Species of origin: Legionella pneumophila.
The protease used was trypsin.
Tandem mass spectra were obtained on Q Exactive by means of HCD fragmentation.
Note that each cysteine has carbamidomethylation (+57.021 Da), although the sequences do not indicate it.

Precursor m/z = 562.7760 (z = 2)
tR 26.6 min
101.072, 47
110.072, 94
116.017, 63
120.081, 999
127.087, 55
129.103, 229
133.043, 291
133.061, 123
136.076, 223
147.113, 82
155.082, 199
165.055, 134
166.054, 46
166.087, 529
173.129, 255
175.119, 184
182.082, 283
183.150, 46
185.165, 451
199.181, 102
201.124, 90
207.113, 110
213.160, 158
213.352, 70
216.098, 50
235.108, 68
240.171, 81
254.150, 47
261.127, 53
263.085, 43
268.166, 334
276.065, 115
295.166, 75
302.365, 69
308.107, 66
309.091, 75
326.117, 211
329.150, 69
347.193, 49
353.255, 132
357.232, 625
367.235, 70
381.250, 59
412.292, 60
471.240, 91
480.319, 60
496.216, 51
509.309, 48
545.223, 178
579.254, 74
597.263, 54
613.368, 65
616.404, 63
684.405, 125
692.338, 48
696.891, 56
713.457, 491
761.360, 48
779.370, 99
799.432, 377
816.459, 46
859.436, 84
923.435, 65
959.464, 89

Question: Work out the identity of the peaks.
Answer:
- y1 +F, 166.087
- y2 +C, 326.117
- b4, 412.292
- b6 +NS, 613.368
- b7 +A, 684.405
- b8 +D, 799.432
- b9 +C, 959.464
- y2-H2O, 308.107
- b5-NH3, 509.309
- imm(F), 120.081
- imm(C(cam)), 133.043

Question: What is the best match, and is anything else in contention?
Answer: KLGLNSADCF
Probability: 0.99

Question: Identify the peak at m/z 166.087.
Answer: m/z: 166.087 | Ion: y1 | Description: the last residue (F), charge 1+

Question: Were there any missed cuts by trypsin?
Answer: The peptide has 1, after K1.

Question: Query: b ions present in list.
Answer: b4, b6, b7, b8 and b9.

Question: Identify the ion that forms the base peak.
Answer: Peak m/z 120.081 -> imm(F): the immonium ion of phenylalanine.